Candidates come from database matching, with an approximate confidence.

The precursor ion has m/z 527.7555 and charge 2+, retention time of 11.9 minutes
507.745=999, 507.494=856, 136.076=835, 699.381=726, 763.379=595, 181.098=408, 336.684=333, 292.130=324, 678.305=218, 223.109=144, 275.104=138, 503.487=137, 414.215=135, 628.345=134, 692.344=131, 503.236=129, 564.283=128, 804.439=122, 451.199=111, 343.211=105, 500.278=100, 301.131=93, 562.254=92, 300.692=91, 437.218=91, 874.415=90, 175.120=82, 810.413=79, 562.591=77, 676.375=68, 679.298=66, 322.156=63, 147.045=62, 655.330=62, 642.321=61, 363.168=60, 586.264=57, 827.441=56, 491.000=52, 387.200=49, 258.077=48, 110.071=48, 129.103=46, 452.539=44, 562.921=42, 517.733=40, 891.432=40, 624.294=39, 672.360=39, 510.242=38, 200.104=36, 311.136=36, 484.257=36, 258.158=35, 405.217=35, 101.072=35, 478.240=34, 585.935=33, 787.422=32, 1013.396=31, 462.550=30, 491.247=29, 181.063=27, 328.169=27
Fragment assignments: y1 +R (175.120); y2 +M(ox) (322.156); y3 +E (451.199); y4 +I (564.283); y5 +Q (692.344); y6 +A (763.379); y7 +Q (891.432); b2 +YQ (292.130); b3 +A (363.168); y2-CH4SO (258.158); y3-CH4SO (387.200); y5-CH4SO (628.345); y6-CH4SO (699.381); y7-CH4SO (827.441); y7-NH3 (874.415); y7-H2O^2+ (437.218); b2-NH3 (275.104); immonium Q (101.072); immonium Y (136.076)
Leading candidate: YQAQIEM(ox)R
Estimated probability: 99%
PTMs: oxidation on M7 | Backbone bonds with an ion: 7 of 7 | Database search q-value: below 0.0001 | Measured neutral mass: 1053.496 Da | Order not fixed by the main ion series: none

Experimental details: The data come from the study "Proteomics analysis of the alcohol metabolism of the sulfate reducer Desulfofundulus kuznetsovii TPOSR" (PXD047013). The sample derives from Desulfofundulus sp. TPOSR. Experimental condition: strain: TPOSR (DSM 110707); genome: GCF_011393055.1; material: cells; treatment: lactate (20 mM) as electron donor; time: mid-exponential phase. The proteins were cleaved with trypsin. Recorded with HCD fragmentation (instrument: Orbitrap Exploris 480).